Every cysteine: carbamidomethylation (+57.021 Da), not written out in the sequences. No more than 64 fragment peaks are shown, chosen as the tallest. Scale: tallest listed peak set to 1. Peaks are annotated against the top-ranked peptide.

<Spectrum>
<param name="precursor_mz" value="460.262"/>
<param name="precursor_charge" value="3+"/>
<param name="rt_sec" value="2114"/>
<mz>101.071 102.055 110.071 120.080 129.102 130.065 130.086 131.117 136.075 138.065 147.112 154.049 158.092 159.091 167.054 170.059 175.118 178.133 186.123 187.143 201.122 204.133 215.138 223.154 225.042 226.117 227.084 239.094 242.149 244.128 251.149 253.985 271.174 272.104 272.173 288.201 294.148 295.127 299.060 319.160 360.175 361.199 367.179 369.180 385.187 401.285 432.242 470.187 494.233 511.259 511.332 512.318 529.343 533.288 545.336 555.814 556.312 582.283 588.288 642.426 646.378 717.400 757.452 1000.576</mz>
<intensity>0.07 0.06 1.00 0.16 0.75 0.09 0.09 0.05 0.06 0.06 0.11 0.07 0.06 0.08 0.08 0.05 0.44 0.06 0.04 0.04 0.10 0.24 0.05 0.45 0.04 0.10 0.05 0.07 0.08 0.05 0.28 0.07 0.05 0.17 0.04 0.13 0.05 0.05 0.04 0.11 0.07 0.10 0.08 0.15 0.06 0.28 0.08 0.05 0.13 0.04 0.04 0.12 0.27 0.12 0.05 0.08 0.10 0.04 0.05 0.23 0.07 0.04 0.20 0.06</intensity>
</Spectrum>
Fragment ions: y1 at 175.12; y2 at 288.20; y3 at 401.29; y4 at 529.34; y5 at 642.43; y6 at 757.45; y8 at 1000.58; b2 at 251.15; b4 at 494.23; b6^2 at 369.18; y1-17 at 158.09; y2-17 at 271.17; y4-18 at 511.33; y4-17 at 512.32; y9-18^2 at 555.81; b3-18 at 361.20; b6-18^2 at 360.18; a2 at 223.15; int. IQ at 242.15; int. DK at 244.13; Imm-Q at 101.07; Imm-H at 110.07; y9-18^2+i at 556.31
Peptide call: HIQDKDLQLLR (0.99)
Mods: none
Elemental formula: C60H103N19O18
Protein match: Pyridoxine 5'-phosphate synthase (pdxJ, A0A0K2GIY9)
Residues: 50-60
Organism: Nitrospira moscoviensis
Measured neutral mass: 1377.764 Da

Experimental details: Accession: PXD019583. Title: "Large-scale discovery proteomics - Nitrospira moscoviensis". Source species: Nitrospira moscoviensis. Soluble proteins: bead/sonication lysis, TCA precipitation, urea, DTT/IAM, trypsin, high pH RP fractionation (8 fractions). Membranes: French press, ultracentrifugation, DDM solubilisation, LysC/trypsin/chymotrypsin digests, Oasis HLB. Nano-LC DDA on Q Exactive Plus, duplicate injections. Sample details: run type: fraction series; strain: M-1; genome: NZ_CP011801.1; material: cells; medium: NOB mineral salts medium with nitrite; setting: membrane bioreactor, steady state; extract: soluble protein fraction, high pH reversed-phase fractionated; fraction: high pH fraction 4. The digest was prepared with trypsin.